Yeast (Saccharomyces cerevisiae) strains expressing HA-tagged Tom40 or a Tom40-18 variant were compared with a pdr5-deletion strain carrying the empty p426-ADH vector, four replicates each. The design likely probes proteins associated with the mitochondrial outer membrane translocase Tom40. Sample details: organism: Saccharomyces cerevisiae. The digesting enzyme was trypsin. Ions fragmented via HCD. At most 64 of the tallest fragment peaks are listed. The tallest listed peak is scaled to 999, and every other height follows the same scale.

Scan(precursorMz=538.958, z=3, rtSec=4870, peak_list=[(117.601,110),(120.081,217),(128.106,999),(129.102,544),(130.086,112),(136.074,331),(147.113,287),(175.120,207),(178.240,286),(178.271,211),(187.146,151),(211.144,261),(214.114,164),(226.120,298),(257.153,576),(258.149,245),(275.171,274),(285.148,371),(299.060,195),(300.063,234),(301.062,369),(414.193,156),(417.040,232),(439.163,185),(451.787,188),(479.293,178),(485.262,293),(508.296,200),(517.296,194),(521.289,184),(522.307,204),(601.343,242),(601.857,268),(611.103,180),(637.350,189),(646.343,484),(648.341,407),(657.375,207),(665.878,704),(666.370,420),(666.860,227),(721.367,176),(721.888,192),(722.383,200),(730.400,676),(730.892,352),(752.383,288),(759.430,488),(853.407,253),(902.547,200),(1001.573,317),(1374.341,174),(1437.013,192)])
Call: [Acetyl]-LEESLNKLELEQK
Certainty: 85%
Not ruled out: none in contention
Modifications: acetylation on the N-terminus
Molecular formula: C70H119N17O26
Backbone bonds with an ion: 9 of 12
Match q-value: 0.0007
Observed mass: 1613.852 Da
Order not shown by the fragments: S4-L5, N6-K7, L10-E11
What each peak is: 147.113: y1; 275.171: y2; 517.296: y4; 646.343: y5; 759.430: y6; 1001.573: y8; 601.343: y10++; 665.878: y11++; 730.400: y12++; 285.148: b2; 414.193: b3; 485.262: b8++; 129.102: y1-H2O; 130.086: y1-NH3; 258.149: y2-NH3; 721.367: y12-H2O++; 721.888: y12-NH3++; 128.106: a1; 257.153: a2; 722.383: y12-NH3++ isotope